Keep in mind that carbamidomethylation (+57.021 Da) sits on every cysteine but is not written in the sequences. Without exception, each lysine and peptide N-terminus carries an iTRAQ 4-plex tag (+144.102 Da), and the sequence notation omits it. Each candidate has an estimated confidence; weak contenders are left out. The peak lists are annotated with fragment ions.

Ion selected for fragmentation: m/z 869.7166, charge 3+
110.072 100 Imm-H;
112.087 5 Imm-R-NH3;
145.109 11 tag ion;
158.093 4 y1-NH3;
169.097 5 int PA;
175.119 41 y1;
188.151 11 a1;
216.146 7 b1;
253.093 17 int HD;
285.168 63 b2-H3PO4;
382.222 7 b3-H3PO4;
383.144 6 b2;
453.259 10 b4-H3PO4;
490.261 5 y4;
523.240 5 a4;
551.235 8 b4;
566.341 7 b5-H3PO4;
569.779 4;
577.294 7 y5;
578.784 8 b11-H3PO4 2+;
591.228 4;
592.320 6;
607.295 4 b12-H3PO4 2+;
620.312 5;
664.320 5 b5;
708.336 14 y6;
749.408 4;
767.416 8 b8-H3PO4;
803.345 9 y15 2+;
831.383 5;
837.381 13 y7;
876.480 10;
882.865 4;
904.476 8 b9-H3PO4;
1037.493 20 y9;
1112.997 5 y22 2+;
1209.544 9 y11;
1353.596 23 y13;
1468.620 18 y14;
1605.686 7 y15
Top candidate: AS(ph)PALGSGHHDGSGDSLEMSSLDR
Confidence: 0.99
Modifications: phosphorylation on S2 | Molecular formula: C99[13C]3H164N32[15N]O43PS | Theoretical neutral mass: 2606.1190 Da | Error: +3.4 ppm | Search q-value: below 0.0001

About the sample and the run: Species of origin: Mus musculus. The sample: material: primary astrocytes; extract: singly phosphorylated peptides; fraction: 2. Proteolytic enzyme: trypsin. The instrument in this experiment was Q Exactive.